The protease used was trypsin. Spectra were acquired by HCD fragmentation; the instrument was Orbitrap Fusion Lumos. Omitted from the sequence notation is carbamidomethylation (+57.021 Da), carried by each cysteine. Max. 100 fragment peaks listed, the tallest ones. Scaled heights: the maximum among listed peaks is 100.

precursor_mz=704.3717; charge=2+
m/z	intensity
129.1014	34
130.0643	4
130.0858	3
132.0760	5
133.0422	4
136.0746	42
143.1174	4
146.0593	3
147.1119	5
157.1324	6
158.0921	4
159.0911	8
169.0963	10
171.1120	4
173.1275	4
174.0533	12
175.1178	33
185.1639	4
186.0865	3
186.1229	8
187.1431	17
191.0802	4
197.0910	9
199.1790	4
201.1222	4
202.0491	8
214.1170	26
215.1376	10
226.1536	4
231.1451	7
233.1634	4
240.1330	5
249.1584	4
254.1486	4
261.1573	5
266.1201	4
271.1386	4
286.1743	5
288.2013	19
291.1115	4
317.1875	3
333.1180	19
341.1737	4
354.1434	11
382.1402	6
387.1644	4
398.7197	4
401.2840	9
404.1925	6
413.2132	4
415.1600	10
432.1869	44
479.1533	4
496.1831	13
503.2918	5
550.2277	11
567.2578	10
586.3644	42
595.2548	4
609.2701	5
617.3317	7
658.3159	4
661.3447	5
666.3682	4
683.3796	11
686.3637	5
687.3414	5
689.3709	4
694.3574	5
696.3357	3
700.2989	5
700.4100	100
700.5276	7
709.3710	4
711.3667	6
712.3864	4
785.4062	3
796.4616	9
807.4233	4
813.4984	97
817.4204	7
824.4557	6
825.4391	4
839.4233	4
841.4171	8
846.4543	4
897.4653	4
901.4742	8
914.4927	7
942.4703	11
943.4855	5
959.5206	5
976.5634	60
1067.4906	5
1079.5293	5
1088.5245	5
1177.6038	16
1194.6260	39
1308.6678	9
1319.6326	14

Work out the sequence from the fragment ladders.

The precursor ion at m/z 704.3717 carries charge 2+, so its neutral mass is 1406.729 Da.

Here is the y series, read from the C-terminus and starting from water plus a proton (19.018):
y1 175.1178: +156.1000 = R
y2 288.2013: +113.0835 = L/I
y3 401.2840: +113.0827 = L/I
y5 586.3644: +185.0804 = a gap consistent with A + N, or G + Q
y6 700.4100: +114.0456 = N
y7 813.4984: +113.0884 = L/I
y8 976.5634: +163.0650 = Y
y ion 1194.6260: +218.0626 = a gap consistent with A + M(+15.99), or M + S
y ion 1308.6678: +114.0418 = N
From the final y ion to the whole peptide (MH+): 99.07 = V

The b series goes from the N-terminus, and its starting value is a proton (1.007):
b2 214.1170: +213.1097 = a gap consistent with G + R, or N + V
b ion 432.1869: +218.0699 = a gap consistent with A + M(+15.99), or M + S
b ion 595.2548: +163.0679 = Y

What the steps support is VN[218.0699 Da]YLN[185.0804 Da]LLR; they leave the rest open. Leu and Ile weigh the same, so both are written L.

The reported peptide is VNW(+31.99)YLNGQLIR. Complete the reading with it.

218.0699 = W(+31.99) (calculated 218.069)
185.0804 = GQ (calculated 185.080)
Whole peptide: calculated 1406.731 Da, measured 1406.729.

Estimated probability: 90%
Fragment annotation: 136.0746 = imm Y, 158.0921 = y1-NH3, 159.0911 = imm W, 175.1178 = y1, 186.0865 = GQ internal, 186.1229 = a2, 197.0910 = b2-NH3, 214.1170 = b2, 288.2013 = y2, 333.1180 = NW(+31.99) internal, 354.1434 = W(+31.99)Y-CO internal, 382.1402 = W(+31.99)Y internal, 401.2840 = y3, 404.1925 = a3, 413.2132 = LNGQ internal, 415.1600 = b3-NH3, 432.1869 = b3, 496.1831 = NW(+31.99)Y internal, 567.2578 = a4, 586.3644 = y5, 595.2548 = b4, 609.2701 = NW(+31.99)YL internal, 683.3796 = y6-NH3, 700.4100 = y6, 796.4616 = y7-NH3, 813.4984 = y7, 959.5206 = y8-NH3, 976.5634 = y8, 1177.6038 = y9-NH3, 1194.6260 = y9, 1308.6678 = y10